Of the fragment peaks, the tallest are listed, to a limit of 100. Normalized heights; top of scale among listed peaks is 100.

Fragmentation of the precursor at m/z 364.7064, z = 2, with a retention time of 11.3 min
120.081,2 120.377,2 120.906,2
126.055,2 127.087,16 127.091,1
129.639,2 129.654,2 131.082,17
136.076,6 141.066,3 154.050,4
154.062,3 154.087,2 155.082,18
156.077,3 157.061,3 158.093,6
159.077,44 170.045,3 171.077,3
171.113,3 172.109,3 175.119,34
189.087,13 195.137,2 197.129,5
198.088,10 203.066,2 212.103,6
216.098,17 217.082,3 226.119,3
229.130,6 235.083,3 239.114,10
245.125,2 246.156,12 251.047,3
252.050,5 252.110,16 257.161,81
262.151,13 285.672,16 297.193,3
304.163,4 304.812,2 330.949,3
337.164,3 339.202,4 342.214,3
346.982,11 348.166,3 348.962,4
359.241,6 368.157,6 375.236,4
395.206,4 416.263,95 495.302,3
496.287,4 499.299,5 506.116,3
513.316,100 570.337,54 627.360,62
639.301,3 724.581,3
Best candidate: TGGPGLAR
Confidence: 99%
Molecular formula: C30H53N11O10
Calculated monoisotopic mass: 727.3977 Da
Precursor mass error: +0.8 ppm
Bond coverage: 7 of 7
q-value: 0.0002
Taxon: Candidatus Thiodictyon
Neutral mass: 727.398 Da
Order not fixed by the main ion series: none
Fragment assignments:
- int(GP-28), 127.087
- a2, 131.082
- b2-18, 141.066
- int(GP), 155.082
- y1-17, 158.093
- b2, 159.077
- int(GL), 171.113
- y1, 175.119
- b3-18, 198.088
- int(GGP), 212.103
- b3, 216.098
- y2-17, 229.130
- y2, 246.156
- y5^2, 257.161
- y6^2, 285.672
- int(PGLA), 339.202
- y3-17, 342.214
- y3, 359.241
- y4, 416.263
- y5-17, 496.287
- y5, 513.316
- y6, 570.337
- y7, 627.360

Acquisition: The sample under study is from Candidatus Thiodictyon syntrophicum str. Cad16. The proteins were cleaved with trypsin. The spectra come from Q Exactive, and fragmentation was by HCD.